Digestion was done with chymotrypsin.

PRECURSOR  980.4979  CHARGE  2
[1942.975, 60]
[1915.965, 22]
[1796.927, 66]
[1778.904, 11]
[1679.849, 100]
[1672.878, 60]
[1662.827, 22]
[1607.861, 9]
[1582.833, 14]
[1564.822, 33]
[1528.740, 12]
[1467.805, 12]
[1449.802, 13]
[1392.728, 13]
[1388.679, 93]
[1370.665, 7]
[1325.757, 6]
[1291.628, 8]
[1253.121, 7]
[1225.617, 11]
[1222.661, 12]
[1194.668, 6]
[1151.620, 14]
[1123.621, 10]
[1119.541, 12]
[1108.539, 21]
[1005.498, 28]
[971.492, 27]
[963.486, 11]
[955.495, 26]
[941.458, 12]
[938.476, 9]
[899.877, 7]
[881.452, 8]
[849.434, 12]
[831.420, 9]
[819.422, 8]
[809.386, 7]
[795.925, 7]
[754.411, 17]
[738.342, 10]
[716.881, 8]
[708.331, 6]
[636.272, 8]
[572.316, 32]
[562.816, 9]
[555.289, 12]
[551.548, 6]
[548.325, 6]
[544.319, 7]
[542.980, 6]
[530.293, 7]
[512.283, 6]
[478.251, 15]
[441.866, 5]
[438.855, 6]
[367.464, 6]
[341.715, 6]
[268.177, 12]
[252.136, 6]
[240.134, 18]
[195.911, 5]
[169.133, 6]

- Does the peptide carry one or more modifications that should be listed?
  No, none.

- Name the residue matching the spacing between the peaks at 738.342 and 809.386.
  Here the gap is 71.044, a match for alanine (A) with its residue mass of 71.037.

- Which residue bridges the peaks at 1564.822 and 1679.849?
  The difference is 115.027, which corresponds to aspartate (D), residue mass 115.027.

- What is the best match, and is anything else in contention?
  GTEKRPTANPVAARDDVY
Confidence in the match: almost certain
Also possible: -

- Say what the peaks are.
  1679.849: b16; 1388.679: y13; 1672.878: y15; 1564.822: b15; 572.316: b5; 1005.498: y9; 971.492: precursor-H2O²⁺; 955.495: b9; 1662.827: b16-NH3; 478.251: b9²⁺; 1151.620: b11; 1449.802: b14; 1222.661: b12; 1119.541: y10; 555.289: b5-NH3; 1778.904: b17; 1123.621: a11; 738.342: y6; 831.420: b16-H2O²⁺; 938.476: b9-NH3; 881.452: b17-NH3²⁺; 1291.628: y12; 716.881: b14-NH3²⁺; 1370.665: y13-H2O; 809.386: y7; 544.319: a5

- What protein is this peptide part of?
  Protein LSM14 homolog car-1 (car-1, Q9XW17), residues 45 to 62.

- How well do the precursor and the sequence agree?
  Calc. m/z 980.4978, error +0.1 ppm.